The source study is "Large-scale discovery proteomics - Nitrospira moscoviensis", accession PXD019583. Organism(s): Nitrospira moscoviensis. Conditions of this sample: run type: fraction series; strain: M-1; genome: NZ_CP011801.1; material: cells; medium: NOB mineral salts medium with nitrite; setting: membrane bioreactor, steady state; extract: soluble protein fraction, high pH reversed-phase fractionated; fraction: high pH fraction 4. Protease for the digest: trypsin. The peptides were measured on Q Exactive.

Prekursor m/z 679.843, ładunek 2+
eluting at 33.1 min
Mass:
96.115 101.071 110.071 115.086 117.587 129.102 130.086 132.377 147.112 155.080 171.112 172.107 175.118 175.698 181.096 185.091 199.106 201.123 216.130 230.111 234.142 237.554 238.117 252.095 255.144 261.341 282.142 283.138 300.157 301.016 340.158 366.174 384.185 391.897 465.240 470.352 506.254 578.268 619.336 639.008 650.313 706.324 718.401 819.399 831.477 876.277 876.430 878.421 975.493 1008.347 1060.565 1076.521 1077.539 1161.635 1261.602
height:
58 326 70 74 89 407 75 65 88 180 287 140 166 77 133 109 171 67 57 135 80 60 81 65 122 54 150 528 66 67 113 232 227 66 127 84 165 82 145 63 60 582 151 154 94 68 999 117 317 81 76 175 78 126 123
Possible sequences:
- PGQTVGIGAGQMSR | very strong, 99%
Modified residues: none
Elemental formula: C55H95N19O19S
Monoisotopic mass: 1357.6772 Da
Intensity explained: 53%
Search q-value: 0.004
Protein match: Bifunctional purine biosynthesis protein PurH (purH, A0A0K2GBZ2)
Protein positions: 428-441
Taxon: Nitrospira moscoviensis
Order not shown by the fragments: P1-G2, G8-A9, G10-S13
Labelled peaks:
* 101.071 = Q immonium
* 155.080 = b2
* 171.112 = internal GI
* 175.118 = y1
* 201.123 = internal TV
* 230.111 = internal QT
* 255.144 = a3
* 283.138 = b3
* 366.174 = b4-H2O
* 384.185 = b4
* 465.240 = b5-H2O
* 578.268 = y5
* 706.324 = y7
* 819.399 = y8
* 876.430 = y9
* 975.493 = y10